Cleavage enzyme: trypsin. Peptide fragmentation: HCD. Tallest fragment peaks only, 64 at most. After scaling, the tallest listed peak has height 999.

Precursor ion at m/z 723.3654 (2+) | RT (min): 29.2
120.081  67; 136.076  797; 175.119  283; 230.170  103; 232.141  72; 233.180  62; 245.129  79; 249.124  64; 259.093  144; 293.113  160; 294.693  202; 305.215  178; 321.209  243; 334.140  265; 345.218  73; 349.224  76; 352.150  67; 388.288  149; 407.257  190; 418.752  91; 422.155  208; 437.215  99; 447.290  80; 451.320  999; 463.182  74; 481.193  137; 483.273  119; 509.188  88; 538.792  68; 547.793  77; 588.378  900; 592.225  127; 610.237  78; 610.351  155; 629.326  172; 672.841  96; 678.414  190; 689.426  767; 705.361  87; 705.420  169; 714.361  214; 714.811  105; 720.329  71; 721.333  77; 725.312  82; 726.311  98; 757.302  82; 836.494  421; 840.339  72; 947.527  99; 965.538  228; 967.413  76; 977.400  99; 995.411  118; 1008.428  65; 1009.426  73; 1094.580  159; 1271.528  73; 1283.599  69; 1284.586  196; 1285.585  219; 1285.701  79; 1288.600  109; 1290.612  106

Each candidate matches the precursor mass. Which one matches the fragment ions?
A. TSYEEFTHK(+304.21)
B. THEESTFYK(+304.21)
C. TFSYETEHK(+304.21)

A: TSYEEFTHK(+304.21). Matched fragment ions of the b and y series: 16 for A, 3 for B and 6 for C.

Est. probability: 99%
Peak labels:
immonium F	120.08
immonium Y	136.08
FT internal	249.12
EE internal	259.09
YE internal	293.11
intact tag	305.22
b3-H2O	334.14
b3	352.15
y4^2	418.75
YEE internal	422.16
y1	451.32
b4-H2O	463.18
b4	481.19
y5^2	483.27
SYEE internal	509.19
y6-H2O^2	538.79
y6^2	547.79
y2	588.38
b5-H2O	592.23
b5	610.24
y7^2	629.33
y8^2	672.84
y3	689.43
parent-H2O^2	714.36
b6	757.30
y4	836.49
b7-H2O	840.34
y5-H2O	947.53
y5	965.54
a8	967.41
b8-H2O	977.40
b8	995.41
y6	1094.58